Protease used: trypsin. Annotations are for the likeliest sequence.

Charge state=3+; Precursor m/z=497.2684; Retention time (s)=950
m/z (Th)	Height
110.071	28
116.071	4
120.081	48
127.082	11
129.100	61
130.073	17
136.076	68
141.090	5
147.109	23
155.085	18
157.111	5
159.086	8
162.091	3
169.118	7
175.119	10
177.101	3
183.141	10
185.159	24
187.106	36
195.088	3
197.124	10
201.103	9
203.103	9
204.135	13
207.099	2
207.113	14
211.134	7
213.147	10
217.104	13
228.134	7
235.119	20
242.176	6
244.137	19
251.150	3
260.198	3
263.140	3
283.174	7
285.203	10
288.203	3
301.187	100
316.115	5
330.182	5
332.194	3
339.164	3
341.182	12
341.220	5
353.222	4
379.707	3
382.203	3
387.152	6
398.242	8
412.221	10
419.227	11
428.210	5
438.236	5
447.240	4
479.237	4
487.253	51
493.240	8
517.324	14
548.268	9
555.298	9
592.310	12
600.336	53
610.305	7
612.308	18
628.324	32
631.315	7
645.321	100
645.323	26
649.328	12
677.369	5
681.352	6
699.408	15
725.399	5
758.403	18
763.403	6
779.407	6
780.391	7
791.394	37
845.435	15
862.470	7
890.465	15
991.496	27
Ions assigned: 136.076 -> immonium Y | 187.106 -> y2-NH3+ | 204.135 -> y2+ | 301.187 -> y3+ | 316.115 -> ADE internal | 387.152 -> ADEA internal | 412.221 -> y4-H2O+ | 487.253 -> y5+ | 600.336 -> y6+ | 628.324 -> b6+ | 699.408 -> y7+ | 763.403 -> a7+ | 791.394 -> b7+ | 845.435 -> y8-NH3+ | 862.470 -> y8+ | 890.465 -> b8+
Sequence: LKADEAYVIGEPGK 90%
Modified residues: none; Chemical formula: C67H108N16O22; Monoisotopic mass: 1488.7824 Da; Mass error: +0.6 ppm; Matched intensity: 37%; Cleavages seen: 6 of 13; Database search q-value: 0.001; Order taken from the database: L1-A6, G10-E11, G13-K14